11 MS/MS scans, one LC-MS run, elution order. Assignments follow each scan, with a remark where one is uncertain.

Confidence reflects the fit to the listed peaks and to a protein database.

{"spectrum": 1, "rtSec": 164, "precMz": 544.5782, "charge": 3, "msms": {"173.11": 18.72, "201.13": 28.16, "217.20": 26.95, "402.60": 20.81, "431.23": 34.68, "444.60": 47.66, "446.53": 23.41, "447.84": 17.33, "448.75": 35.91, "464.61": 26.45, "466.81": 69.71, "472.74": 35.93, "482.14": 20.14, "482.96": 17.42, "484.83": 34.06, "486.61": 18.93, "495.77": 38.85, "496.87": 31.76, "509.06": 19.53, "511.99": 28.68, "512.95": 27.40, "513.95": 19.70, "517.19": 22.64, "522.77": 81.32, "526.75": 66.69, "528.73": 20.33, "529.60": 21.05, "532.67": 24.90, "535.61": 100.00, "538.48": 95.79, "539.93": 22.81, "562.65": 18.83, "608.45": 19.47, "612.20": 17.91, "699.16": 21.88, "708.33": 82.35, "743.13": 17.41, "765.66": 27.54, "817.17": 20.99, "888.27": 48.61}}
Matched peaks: b2 = 217.20; y7^2 = 402.60; y9^2 = 466.81; y13^3 = 472.74; parent-H2O^3 = 538.48; y13^2 = 708.33; b14^2 = 743.13; y14^2 = 765.66
Call: TDAQHFGAYQHN(+0.98)GGK
How sure: moderate, 80%
Not ruled out: TDAQHFGAYQ(+0.98)HNGGK (very weak, 5%)
The fragments leave the site open.
Precursor neutral mass: 1630.713 Da

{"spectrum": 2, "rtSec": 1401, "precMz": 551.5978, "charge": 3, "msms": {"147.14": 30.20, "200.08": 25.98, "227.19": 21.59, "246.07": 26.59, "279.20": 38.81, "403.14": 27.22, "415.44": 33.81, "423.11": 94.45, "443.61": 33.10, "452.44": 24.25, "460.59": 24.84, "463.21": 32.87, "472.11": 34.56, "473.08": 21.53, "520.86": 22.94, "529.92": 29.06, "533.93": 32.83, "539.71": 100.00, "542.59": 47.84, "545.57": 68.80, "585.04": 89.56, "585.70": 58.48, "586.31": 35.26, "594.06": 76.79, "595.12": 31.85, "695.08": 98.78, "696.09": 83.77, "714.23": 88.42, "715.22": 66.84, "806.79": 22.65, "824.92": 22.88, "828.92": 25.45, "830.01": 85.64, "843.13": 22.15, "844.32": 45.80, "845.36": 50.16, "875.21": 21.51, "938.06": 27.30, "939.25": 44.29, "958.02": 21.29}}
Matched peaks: y1 = 147.14; y2-H2O = 200.08; y7-H2O^2 = 403.14; b7^2 = 415.44; y8-H2O^2 = 460.59; y4 = 463.21; b4 = 472.11; b9-H2O^2 = 520.86; b9^2 = 529.92; y9^2 = 533.93; b5 = 585.04; y5 = 594.06; y6 = 695.08; b6 = 714.23; y8 = 938.06
Call: VRESLEDQTMNMAK picked at isotope +1
How sure: very strong, 99%
Modifications: none | Calculated mass: 1650.7705 Da | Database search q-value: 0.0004 | Precursor neutral mass: 1651.772 Da (M+1 peak) | Residues the ladder does not order: V1-S4, N11-A13

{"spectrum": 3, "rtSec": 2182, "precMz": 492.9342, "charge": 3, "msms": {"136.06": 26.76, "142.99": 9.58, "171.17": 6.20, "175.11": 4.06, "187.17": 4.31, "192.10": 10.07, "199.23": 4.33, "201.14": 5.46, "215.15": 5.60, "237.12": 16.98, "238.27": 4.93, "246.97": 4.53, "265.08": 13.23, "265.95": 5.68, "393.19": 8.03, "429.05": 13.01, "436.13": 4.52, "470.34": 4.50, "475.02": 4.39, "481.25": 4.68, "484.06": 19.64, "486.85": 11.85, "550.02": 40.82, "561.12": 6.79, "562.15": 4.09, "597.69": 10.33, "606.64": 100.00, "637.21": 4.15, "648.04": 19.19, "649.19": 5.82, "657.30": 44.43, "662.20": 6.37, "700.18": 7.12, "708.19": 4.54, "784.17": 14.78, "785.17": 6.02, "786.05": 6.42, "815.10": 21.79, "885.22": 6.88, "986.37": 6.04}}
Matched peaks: y1 = 175.11; b2-H2O = 246.97; b2 = 265.08; y7^2 = 393.19; y8^2 = 429.05; y9-H2O^2 = 484.06; parent-H2O^3 = 486.85; y10^2 = 550.02; y5 = 561.12; y11-NH3^2 or y11-H2O^2 = 597.69; y11^2 = 606.64; y6 = 648.04; y6 iso1 = 649.19; y12^2 = 657.30; b9 = 986.37
Call: YTLLEAHSATTLR picked at isotope +1
How sure: very strong, 99%
Modifications: none | Calculated mass: 1474.7780 Da | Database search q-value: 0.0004 | Precursor neutral mass: 1475.781 Da (M+1 peak) | Residues the ladder does not order: L4-E5, T10-L12

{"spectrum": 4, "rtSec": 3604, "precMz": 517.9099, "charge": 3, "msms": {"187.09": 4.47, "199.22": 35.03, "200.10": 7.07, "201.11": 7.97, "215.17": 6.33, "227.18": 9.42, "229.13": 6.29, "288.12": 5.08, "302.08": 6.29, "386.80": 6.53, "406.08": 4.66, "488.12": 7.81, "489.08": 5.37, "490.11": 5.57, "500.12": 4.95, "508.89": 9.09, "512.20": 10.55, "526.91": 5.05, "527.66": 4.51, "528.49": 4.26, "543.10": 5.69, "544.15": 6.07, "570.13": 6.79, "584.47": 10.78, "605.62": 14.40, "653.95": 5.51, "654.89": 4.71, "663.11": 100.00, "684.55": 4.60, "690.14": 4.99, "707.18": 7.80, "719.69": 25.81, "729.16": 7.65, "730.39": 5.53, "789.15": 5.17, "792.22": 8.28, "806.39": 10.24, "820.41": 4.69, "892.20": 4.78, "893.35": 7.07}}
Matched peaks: a2 = 199.22; b2 = 227.18; y3 = 406.08; y7^2 = 512.20; y4 = 543.10; y9^2 = 605.62; y10^2 = 663.11; y11^2 = 719.69; y5 = 729.16; y6 = 892.20
Call: LIDADMYWHMQK picked at isotope +1
How sure: very strong, 99%
Modifications: none | Calculated mass: 1549.7058 Da | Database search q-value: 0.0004 | Precursor neutral mass: 1550.708 Da (M+1 peak) | Residues the ladder does not order: A4-D5, M10-K12

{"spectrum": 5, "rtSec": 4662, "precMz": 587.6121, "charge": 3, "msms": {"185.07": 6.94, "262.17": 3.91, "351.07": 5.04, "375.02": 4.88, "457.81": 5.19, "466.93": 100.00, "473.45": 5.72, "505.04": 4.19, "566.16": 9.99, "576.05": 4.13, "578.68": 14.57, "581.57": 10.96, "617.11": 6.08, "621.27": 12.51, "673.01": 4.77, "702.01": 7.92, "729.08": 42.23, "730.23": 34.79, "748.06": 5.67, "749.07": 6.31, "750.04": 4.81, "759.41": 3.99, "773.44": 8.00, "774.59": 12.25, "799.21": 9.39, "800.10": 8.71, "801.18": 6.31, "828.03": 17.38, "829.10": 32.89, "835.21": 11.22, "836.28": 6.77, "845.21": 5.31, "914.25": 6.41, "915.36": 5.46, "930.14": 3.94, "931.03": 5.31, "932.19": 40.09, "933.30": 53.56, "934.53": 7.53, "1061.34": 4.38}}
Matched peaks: y8^2 = 466.93; b5 = 566.16; y5 = 617.11; b6 = 729.08; y6 = 748.06; b7 or y14-H2O^2 = 828.03; y7 = 835.21; y7 iso1 = 836.28; y8-H2O = 914.25; y8 = 932.19
Call: SHPEDYVPSMLDELK picked at isotope +1
How sure: strong, 90%
Modifications: none | Calculated mass: 1758.8135 Da | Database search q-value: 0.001 | Precursor neutral mass: 1759.814 Da (M+1 peak) | Residues the ladder does not order: S1-D5, L11-K15

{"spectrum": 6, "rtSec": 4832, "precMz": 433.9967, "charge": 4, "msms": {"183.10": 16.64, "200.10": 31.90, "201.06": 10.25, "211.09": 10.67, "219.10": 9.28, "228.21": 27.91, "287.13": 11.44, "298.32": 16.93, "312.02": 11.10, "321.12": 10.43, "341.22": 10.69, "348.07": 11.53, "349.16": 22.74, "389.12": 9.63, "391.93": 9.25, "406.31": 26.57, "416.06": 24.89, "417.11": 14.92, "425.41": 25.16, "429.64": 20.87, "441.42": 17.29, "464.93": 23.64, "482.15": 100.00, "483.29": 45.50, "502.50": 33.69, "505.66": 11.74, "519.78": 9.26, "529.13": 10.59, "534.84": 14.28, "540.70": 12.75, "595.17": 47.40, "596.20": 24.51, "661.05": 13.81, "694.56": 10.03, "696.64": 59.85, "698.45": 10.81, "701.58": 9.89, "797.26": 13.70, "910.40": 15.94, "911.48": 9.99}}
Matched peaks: no assignments
Call: no reliable match
Precursor neutral mass: 1731.958 Da

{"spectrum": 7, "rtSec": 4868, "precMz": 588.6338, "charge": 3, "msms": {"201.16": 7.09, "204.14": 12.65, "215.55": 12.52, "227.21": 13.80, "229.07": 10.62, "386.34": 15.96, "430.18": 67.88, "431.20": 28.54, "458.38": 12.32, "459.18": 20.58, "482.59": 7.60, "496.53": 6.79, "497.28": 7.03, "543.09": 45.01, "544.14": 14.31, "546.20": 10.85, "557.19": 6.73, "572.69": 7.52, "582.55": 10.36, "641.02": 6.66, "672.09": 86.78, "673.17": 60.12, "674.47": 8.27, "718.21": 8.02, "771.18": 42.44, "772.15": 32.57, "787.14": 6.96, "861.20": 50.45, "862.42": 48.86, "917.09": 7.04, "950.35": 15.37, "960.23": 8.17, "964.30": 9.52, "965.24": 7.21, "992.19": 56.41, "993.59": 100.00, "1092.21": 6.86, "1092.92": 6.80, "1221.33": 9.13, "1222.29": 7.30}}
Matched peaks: y2 or b4^2 = 204.14; y4^2 = 215.55; y7^2 = 386.34; y4 = 430.18; b9^2 = 496.53; y5 = 543.09; y5 iso1 = 544.14; b10^2 = 546.20; b6 = 641.02; y6 = 672.09; y7 = 771.18; b8 = 861.20; b9 = 992.19
Call: GLVHFSYGMVELPEGK picked at isotope +1
How sure: strong, 90%
Modifications: none | Calculated mass: 1761.8760 Da | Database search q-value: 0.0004 | Precursor neutral mass: 1762.880 Da (M+1 peak) | Residues the ladder does not order: G1-S6, Y7-G8, P13-K16

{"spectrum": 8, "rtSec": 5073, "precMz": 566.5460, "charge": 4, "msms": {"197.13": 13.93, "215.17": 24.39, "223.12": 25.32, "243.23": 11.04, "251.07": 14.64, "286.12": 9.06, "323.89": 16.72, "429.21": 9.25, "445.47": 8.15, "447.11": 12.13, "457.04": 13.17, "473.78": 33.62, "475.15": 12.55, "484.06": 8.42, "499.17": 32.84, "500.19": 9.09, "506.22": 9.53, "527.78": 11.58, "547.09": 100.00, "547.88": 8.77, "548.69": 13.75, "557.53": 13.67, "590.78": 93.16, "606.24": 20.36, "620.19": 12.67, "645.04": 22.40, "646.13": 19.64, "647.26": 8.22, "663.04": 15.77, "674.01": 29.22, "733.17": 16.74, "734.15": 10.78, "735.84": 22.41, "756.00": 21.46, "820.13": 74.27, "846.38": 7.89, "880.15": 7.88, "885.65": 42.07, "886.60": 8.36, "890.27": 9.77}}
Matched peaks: a2 = 215.17; b2 = 243.23; y2-NH3 = 286.12; y5^2 = 323.89; y8^2 = 473.78; b4-H2O = 475.15; y4 = 499.17; y4 iso1 = 500.19; y15^3 = 547.09; y16^3 = 590.78; b5-H2O or y10^2 = 606.24; y11^2 = 663.04; y13^2 = 756.00; y15^2 = 820.13; y16^2 = 885.65
Call: ELSYMGASVLHEDAIFPVRK picked at isotope +1
How sure: very strong, 99%
Modifications: none | Calculated mass: 2261.1514 Da | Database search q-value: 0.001 | Precursor neutral mass: 2262.155 Da (M+1 peak) | Residues the ladder does not order: E1-L2, S3-Y4, G6-A7, S8-V9, L10-E12, D13-I15, P17-K20

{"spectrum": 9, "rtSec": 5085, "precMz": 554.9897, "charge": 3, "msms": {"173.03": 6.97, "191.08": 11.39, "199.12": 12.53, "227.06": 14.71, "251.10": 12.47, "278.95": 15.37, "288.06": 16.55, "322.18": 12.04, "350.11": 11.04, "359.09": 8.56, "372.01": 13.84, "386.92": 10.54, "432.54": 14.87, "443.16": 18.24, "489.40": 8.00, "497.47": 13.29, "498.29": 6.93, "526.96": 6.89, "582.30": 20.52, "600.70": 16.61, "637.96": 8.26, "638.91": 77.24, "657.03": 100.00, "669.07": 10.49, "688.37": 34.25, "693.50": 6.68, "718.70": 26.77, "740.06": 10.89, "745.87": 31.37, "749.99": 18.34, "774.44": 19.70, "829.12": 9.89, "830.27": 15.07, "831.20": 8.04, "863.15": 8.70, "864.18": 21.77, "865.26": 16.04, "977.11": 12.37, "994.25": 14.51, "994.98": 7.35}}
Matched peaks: b2 = 173.03; b3 = 288.06; a4 = 359.09; y4 = 372.01; b4 = 386.92; y5 = 443.16; b10^2 or y15^3 = 497.47; y12^2 = 582.30; y13^2 = 638.91; y7 = 669.07; y14^2 = 688.37; y15^2 = 745.87; b16-H2O^2 = 749.99; y16^2 = 774.44; b10 = 994.25
Call: N(+0.98)GDVIRPGLALIAPGAK
How sure: very strong, 99%
Modifications: deamidation on N1 | Calculated mass: 1661.9465 Da | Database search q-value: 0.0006 | Precursor neutral mass: 1661.947 Da | Residues the ladder does not order: R6-A10, P14-K17

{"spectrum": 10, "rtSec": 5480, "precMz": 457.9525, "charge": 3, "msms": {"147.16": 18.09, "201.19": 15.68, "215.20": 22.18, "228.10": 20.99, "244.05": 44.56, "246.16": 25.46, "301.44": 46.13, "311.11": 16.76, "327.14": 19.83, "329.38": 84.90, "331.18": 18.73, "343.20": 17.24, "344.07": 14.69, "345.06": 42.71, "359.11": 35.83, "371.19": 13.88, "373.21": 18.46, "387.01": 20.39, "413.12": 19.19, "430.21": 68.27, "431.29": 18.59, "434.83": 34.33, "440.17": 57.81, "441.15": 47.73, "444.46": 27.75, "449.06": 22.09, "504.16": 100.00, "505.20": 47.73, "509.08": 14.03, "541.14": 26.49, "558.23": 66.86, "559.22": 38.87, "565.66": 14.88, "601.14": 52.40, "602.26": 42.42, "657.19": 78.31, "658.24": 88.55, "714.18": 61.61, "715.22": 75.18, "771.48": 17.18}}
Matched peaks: y1 = 147.16; y6^2 = 329.38; y3 = 331.18; y4-NH3 = 413.12; y4 = 430.21; y4 iso1 = 431.29; b4 = 504.16; y5-NH3 = 541.14; y5 = 558.23; b5 = 601.14; y6 = 657.19; b6 = 714.18
Call: KFDIPIVQVIAK picked at isotope +1
How sure: very strong, 99%
Modifications: none | Calculated mass: 1369.8333 Da | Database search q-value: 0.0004 | Precursor neutral mass: 1370.836 Da (M+1 peak) | Residues the ladder does not order: K1-I4, I10-A11

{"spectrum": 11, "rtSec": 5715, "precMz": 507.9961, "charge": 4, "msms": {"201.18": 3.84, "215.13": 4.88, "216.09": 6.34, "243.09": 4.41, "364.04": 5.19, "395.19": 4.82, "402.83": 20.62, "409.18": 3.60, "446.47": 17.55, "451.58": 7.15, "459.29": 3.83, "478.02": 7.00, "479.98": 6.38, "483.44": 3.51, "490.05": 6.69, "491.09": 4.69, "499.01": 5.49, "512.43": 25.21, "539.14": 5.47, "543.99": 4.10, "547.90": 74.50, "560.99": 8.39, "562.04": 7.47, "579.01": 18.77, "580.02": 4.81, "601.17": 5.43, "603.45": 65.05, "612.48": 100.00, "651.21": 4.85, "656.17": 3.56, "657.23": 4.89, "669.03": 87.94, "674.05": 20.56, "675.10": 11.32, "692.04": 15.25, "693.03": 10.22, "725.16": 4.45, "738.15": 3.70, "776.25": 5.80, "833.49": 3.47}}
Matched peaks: b2 = 216.09; y2-NH3 = 243.09; y11^3 = 446.47; b4 = 478.02; y8^2 = 512.43; y9^2 = 547.90; b5-H2O = 560.99; b5 = 579.01; b5 iso1 = 580.02; y5 = 601.17; y10^2 = 612.48; y11^2 = 669.03; b6-H2O = 674.05; b6-H2O iso1 = 675.10; b6 = 692.04; y12^2 = 725.16; y6 = 738.15; y14^2 = 833.49
Call: TNFDTLLEAGC(+125.05)HFGHLK picked at isotope +1
How sure: very strong, 99%
Modifications: N-ethylmaleimide on C11 | Calculated mass: 2026.9571 Da | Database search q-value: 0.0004 | Precursor neutral mass: 2027.955 Da (M+1 peak) | Residues the ladder does not order: T1-N2, G10-C11, F13-K17

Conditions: The peptides result from digestion with trypsin. The measurements used Orbitrap Fusion Lumos as the mass spectrometer and HCD for fragmentation. Fragment m/z values are accurate only to about 0.5.